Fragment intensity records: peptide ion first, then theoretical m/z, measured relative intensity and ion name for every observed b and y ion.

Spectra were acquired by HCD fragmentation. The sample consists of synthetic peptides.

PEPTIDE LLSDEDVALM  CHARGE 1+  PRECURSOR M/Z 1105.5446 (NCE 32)
673.30/100 = b6
227.18/66 = b2
429.23/38 = b4
843.41/37 = b8
314.21/32 = b3
772.37/32 = b7
558.28/27 = b5
263.14/9 = y2
150.06/8 = y1

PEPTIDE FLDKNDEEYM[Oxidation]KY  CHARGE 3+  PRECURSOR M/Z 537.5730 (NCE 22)
675.78/100 = y10^2+
732.32/35 = y11^2+
620.27/16 = y4
261.16/15 = b2
749.32/13 = y5
431.70/9 = b7^2+
496.22/8 = b8^2+
457.21/5 = y3
862.39/5 = b7
310.18/4 = y2
310.64/4 = y4^2+
618.27/4 = y9^2+
991.44/4 = b8
182.08/3 = y1
367.18/3 = b6^2+
715.32/3 = b11^2+
878.36/2 = y6
375.16/1 = y5^2+
376.19/1 = b3
577.75/1 = b9^2+
1107.43/1 = y8

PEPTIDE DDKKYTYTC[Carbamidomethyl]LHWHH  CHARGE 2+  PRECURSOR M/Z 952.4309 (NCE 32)
156.08/100 = y1
293.14/37 = y2
650.31/34 = b5
479.21/30 = y3
487.25/26 = b4
837.40/25 = y12^2+
874.90/25 = b13^2+
1254.55/25 = y9
1417.61/25 = y10
616.27/22 = y4
751.36/21 = b6
773.36/21 = y11^2+
990.44/21 = y7
1153.50/21 = y8
894.92/14 = y13^2+
889.39/13 = y6
806.37/12 = b12^2+
359.16/11 = b3
713.33/11 = b11^2+

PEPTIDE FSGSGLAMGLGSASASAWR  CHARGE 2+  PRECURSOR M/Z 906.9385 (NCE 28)
1062.53/100 = y11
892.43/84 = y9
1193.57/63 = y12
1264.61/53 = y13
1005.51/22 = y10
835.41/21 = y8
748.37/16 = y7
677.34/15 = y6
620.30/13 = b7
549.27/12 = b6
751.34/11 = b8
921.45/11 = b10
519.27/10 = y4
175.12/7 = y1
361.20/7 = y2
590.30/7 = y5
1434.72/7 = y15
432.24/6 = y3
789.89/6 = y17^2+
808.37/6 = b9
1377.69/5 = y14
436.18/4 = b5
235.11/3 = b2
379.16/3 = b4
503.26/3 = y10^2+
833.40/3 = y18^2+
978.47/3 = b11
292.13/2 = b3
689.35/2 = y14^2+
1065.50/2 = b12
1136.54/2 = b13
597.29/1 = y12^2+
632.81/1 = y13^2+
1223.57/1 = b14

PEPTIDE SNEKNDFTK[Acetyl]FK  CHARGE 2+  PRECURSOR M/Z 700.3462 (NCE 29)
941.47/100 = y7
202.08/44 = b2
294.18/43 = y2
535.29/35 = y8^2+
827.43/35 = y6
1069.57/33 = y8
712.40/32 = y5
464.29/25 = y3
565.33/24 = y4
599.81/24 = y9^2+
331.12/23 = b3
147.11/21 = y1
656.83/17 = y10^2+
1198.61/17 = y9
688.29/16 = b6
1106.51/12 = b9
573.26/10 = b5
936.41/6 = b8
1253.58/6 = b10
459.22/5 = b4
835.36/5 = b7
553.76/2 = b9^2+
627.29/2 = b10^2+

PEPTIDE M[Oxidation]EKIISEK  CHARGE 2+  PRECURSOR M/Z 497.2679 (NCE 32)
717.45/100 = y6
589.36/98 = y5
518.26/95 = b4
476.27/94 = y4
277.09/72 = b2
405.18/50 = b3
846.49/26 = y7
359.23/24 = y6^2+
147.11/20 = y1

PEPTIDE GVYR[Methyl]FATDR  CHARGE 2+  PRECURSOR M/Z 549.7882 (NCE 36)
175.12/100 = y1
924.46/63 = b8
609.30/59 = y5
462.23/19 = y4
942.48/18 = y7
708.38/10 = b6
157.10/9 = b2
391.19/6 = y3
809.43/6 = b7
320.16/5 = b3
490.28/5 = b4
637.35/3 = b5
290.15/2 = y2

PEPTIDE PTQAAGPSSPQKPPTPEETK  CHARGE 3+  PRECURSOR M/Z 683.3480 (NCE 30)
898.45/100 = y8
861.44/42 = y17^2+
790.40/40 = y15^2+
449.73/31 = y8^2+
825.92/24 = y16^2+
925.47/21 = y18^2+
327.17/20 = b3
199.11/18 = b2
398.20/18 = b4
603.30/17 = y5
248.16/16 = y2
975.99/16 = y19^2+
761.89/14 = y14^2+
801.40/14 = y7
469.24/12 = b5
1251.66/12 = y11
626.33/11 = y11^2+
147.11/9 = y1
797.38/8 = b9
526.26/7 = b6
1022.49/6 = b11
1026.55/6 = y9
669.85/4 = y12^2+
710.35/4 = b8
506.25/3 = y4
713.36/3 = y13^2+

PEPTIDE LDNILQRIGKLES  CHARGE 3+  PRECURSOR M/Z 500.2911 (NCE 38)
1043.62/100 = y9
229.12/88 = b2
343.16/80 = b3
930.54/67 = y8
522.31/61 = y9^2+
635.88/57 = y11^2+
693.39/55 = y12^2+
533.29/27 = y5
578.86/24 = y10^2+
802.48/24 = y7
697.39/22 = b6
401.74/14 = y7^2+
465.77/14 = y8^2+
646.38/14 = y6

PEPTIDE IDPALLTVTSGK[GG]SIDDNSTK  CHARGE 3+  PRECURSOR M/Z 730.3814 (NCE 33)
879.41/100 = y8
679.29/53 = y6
229.12/52 = b2
1366.64/42 = y12
792.37/36 = y7
1265.60/34 = y11
1178.56/29 = y10
564.26/27 = y5
683.83/25 = y12^2+
449.24/24 = y4
147.11/22 = y1
397.21/20 = b4
783.88/20 = y14^2+
840.43/19 = y15^2+
1121.54/16 = y9
1566.76/16 = y14
510.29/15 = b5
896.97/14 = y16^2+
335.19/12 = y3
561.28/11 = y9^2+
589.79/11 = y10^2+
1465.71/11 = y13
248.16/10 = y2
633.30/10 = y11^2+
733.36/9 = y13^2+
981.01/9 = y18^2+
326.17/6 = b3
340.15/5 = y6^2+
932.49/4 = y17^2+

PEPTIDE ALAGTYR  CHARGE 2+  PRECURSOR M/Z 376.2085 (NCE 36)
567.29/100 = y5
175.12/40 = y1
496.25/38 = y4
185.13/33 = b2
338.18/8 = y2
439.23/6 = y3
680.37/3 = y6